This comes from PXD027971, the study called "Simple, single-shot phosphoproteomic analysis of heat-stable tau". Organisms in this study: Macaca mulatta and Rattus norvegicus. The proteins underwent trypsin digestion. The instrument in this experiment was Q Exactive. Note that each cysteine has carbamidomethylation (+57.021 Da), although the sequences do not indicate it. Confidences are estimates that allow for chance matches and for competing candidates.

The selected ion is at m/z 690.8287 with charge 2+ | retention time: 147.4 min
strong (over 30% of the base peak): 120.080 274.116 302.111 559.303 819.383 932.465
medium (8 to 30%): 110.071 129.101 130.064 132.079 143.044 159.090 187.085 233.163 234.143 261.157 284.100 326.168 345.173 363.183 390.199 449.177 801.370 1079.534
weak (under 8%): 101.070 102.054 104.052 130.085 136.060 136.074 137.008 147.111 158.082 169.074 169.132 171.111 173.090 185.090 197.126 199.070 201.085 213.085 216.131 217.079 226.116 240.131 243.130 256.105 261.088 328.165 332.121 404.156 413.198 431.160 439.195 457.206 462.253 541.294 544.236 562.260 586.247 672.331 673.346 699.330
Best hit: DWFIEMPVESK, 0.99
Formula: C64H93N13O19S
Calculated monoisotopic mass: 1379.6431 Da
Error: -0.2 ppm
Explained intensity: 83%
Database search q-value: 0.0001
Protein: Microtubule-associated protein 2 (Map2, P15146)
Residues: 264-274
Species: Rattus norvegicus
Neutral mass: 1379.643 Da
Assigned peaks:
102.054 immonium E
104.052 immonium M
120.080 immonium F
129.101 y1-H2O
130.085 y1-NH3
147.111 y1
159.090 immonium W
169.132 int PV-CO
197.126 int PV
199.070 int ES-H2O
216.131 y2-H2O
217.079 int ES
233.163 int FI-CO
234.143 y2
243.130 int IE
261.088 int EM
261.157 int FI
274.116 a2
284.100 b2-H2O
302.111 b2
326.168 int PVE
328.165 int MPV
345.173 y3-H2O
363.183 y3
390.199 int FIE
413.198 int PVES
449.177 b3
457.206 int EMPV
462.253 y4
541.294 y5-H2O
559.303 y5
562.260 b4
672.331 y6-H2O
801.370 y7-H2O
819.383 y7
932.465 y8
1079.534 y9